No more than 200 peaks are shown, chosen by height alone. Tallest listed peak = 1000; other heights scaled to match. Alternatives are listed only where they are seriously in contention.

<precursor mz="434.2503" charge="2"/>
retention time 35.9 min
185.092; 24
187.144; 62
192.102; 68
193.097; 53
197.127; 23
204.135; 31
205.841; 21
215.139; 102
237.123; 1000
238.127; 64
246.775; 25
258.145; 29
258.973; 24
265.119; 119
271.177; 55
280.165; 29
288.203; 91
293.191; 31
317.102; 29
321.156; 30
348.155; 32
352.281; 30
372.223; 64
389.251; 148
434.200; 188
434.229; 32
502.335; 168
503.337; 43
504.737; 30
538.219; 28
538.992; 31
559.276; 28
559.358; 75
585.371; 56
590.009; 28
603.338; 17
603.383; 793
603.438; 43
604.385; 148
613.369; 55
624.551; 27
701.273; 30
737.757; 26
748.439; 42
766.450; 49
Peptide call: TYTLTLR
Certainty: 99%
Alternatives: -
Molecular formula: C39H66N10O12; Calculated mass: 866.4862 Da; Precursor mass error: -0.1 ppm; Share of listed intensity explained: 75%; Backbone bonds with an ion: 5 of 6; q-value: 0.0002; Source protein: SbsA Ig-like domain-containing protein (CT2013, Q8KAY5); Location: 105-111; Protein's organism: Chlorobaculum tepidum
Assigned peaks: 288.203 is y2 | 389.251 is y3 | 502.335 is y4 | 603.383 is y5 | 766.450 is y6 | 265.119 is b2 | 271.177 is y2-NH3 | 372.223 is y3-NH3 | 585.371 is y5-H2O | 293.191 is y5-H2O^2 | 748.439 is y6-H2O | 348.155 is b3-H2O | 237.123 is a2 | 187.144 is internal-TL-CO | 197.127 is internal-TL-H2O | 215.139 is internal-TL | 238.127 is a2 isotope | 503.337 is y4 isotope | 604.385 is y5 isotope

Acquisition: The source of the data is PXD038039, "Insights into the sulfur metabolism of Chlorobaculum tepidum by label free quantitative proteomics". Taxon: Chlorobaculum tepidum TLS. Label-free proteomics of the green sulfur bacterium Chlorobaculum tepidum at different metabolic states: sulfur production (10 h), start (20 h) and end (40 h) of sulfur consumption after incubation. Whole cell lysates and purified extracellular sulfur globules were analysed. The sample: material: extracellular sulfur globules; time: 20 hours post incubation. The protein sample was treated with trypsin for digestion. These are HCD spectra.